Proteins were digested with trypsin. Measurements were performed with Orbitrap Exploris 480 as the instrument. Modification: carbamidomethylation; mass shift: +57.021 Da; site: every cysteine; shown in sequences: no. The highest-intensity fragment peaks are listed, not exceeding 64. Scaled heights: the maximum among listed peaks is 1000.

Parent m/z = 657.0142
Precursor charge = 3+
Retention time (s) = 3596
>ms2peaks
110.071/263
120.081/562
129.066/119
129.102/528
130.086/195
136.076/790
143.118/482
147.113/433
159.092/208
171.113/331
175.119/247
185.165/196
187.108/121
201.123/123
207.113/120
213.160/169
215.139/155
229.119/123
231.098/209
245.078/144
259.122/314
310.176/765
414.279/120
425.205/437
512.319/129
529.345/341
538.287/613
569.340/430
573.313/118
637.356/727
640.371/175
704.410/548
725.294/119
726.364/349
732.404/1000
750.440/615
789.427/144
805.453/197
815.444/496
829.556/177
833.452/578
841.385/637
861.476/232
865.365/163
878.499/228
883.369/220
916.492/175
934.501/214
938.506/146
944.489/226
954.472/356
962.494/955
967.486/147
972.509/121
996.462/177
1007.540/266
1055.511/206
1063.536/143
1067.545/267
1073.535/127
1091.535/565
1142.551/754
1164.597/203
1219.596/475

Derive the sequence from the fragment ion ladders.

The precursor at m/z 657.0142 with charge 3+ has a neutral mass of 1968.021 Da.

The y series is read from the C-terminus and starts from water plus a proton (19.018):
y1 147.113: +128.095 = K
y2 310.176: +163.063 = Y
y3 425.205: +115.029 = D
y4 538.287: +113.082 = L/I
y5 637.356: +99.069 = V
y6 750.440: +113.084 = L/I
y7 878.499: +128.059 = Q
y8 1007.540: +129.041 = E
Remaining mass between the last y ion and MH+: 961.49 = unidentified residues

Beginning at a proton (1.007), read the b ions from the N-terminus:
b(n) 512.319: +511.312 = unidentified residues
b(n) 569.340: +57.021 = G
b(n) 732.404: +163.064 = Y
b(n) 833.452: +101.048 = T
b(n) 962.494: +129.042 = E
b(n) 1091.535: +129.041 = E
b(n) 1219.596: +128.061 = Q

From these steps alone: <gap 511.312>GYTEEQLVLDYK. Each L may be isoleucine.

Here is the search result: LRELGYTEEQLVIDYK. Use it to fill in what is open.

511.312 = LREL (calculated 511.312)
Whole peptide: calculated 1968.020 Da, measured 1968.021.

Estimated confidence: 99%
Peak annotations: y1 = 147.113, y2 = 310.176, y3 = 425.205, y4 = 538.287, y5 = 637.356, y6 = 750.440, y7 = 878.499, y8 = 1007.540, b4 = 512.319, b5 = 569.340, b6 = 732.404, b7 = 833.452, b8 = 962.494, b9 = 1091.535, b10 = 1219.596, y1-H2O = 129.102, y1-NH3 = 130.086, y7-NH3 = 861.476, b7-H2O = 815.444, b8-H2O = 944.489, b9-H2O = 1073.535, a6 = 704.410, a7 = 805.453, a8 = 934.501, a9 = 1063.536, internal-LG-CO = 143.118, internal-LG = 171.113, internal-LV-CO = 185.165, internal-ID-CO = 201.123, internal-LV = 213.160, internal-ID = 229.119, internal-TE = 231.098, Imm-Y = 136.076